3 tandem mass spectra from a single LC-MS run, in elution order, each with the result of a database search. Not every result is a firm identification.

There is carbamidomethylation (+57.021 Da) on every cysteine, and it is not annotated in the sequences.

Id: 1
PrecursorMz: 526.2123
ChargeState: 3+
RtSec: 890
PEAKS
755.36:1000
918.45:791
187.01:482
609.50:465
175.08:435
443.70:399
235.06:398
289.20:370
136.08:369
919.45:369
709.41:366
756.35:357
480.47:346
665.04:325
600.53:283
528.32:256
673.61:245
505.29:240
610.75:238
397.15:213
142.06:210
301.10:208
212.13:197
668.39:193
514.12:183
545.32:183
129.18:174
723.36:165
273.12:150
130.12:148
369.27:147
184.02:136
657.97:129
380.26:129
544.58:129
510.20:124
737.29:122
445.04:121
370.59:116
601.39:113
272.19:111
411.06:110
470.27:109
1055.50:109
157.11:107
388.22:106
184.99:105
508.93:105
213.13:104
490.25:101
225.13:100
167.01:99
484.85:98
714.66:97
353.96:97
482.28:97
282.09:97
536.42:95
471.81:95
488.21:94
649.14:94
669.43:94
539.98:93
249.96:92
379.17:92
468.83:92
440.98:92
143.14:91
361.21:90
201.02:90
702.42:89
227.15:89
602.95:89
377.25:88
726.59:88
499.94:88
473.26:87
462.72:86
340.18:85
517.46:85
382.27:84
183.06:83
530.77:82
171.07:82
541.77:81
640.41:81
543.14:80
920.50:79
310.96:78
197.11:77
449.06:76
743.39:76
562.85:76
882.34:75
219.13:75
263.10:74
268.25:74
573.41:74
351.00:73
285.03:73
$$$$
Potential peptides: no reliable match

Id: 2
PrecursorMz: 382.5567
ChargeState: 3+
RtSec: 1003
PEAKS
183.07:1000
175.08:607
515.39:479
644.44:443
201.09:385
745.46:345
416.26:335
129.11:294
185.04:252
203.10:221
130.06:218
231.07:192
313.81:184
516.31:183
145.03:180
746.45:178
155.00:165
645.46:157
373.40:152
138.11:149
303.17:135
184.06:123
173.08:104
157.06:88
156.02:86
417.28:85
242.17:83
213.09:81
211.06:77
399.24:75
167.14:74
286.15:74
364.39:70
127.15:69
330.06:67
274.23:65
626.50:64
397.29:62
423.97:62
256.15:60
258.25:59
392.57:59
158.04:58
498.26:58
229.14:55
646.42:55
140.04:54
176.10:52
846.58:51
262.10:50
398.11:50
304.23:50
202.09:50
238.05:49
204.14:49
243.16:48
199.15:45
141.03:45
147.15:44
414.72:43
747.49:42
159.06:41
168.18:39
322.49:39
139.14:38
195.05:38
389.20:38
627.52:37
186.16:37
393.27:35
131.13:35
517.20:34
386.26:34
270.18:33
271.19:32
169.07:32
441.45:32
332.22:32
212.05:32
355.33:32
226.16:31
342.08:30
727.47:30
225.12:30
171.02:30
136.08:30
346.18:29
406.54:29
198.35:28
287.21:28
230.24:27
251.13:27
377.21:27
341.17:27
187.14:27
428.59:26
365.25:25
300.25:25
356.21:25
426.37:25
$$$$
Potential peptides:
* EVATTEVLKR (0.98)
Error: +2.7 ppm | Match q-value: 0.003 | Order not shown by the fragments: E1-V2
Peak assignments:
ion	m/z
y1-H2O	157.06
y1	175.08
a2	201.09
b2	229.14
y2	303.17
y5-H2O++	313.81
y6++	373.40
y3	416.26
y3 13C	417.28
y4	515.39
y4 13C	516.31
y5	644.44
y5 13C	645.46
y6	745.46
y6 13C	746.45
y7	846.58

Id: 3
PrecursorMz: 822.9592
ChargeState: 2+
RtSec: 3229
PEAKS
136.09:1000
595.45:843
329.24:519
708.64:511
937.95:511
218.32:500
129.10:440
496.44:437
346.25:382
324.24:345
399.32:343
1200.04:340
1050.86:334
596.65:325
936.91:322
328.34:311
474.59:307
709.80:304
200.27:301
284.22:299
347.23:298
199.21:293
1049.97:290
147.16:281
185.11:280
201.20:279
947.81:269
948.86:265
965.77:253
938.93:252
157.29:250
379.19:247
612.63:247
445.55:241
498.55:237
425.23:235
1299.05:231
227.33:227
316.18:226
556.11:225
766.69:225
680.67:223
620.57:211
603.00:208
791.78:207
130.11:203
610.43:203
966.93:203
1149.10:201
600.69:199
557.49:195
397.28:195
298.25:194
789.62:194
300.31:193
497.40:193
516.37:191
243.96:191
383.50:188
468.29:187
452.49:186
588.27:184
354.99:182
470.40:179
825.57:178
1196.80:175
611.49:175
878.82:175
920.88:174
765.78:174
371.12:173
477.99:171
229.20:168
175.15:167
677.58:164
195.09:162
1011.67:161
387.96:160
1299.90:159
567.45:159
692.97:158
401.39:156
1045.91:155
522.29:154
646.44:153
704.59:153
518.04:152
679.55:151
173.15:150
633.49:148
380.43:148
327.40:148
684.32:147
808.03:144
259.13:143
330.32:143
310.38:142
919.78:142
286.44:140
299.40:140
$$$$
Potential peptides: none found

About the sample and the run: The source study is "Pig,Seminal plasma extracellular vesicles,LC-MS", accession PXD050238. The sample was prepared from Sus scrofa domesticus. Experimental condition: strain: Yorkshire; material: seminal plasma extracellular vesicles; extract: ultracentrifugation-isolated vesicles, urea lysis, FASP trypsin digest. Peptides were generated by digestion with trypsin. Tandem mass spectra were obtained on Orbitrap Fusion by means of HCD fragmentation. Fragment masses are of low resolution, good to about 0.5 m/z.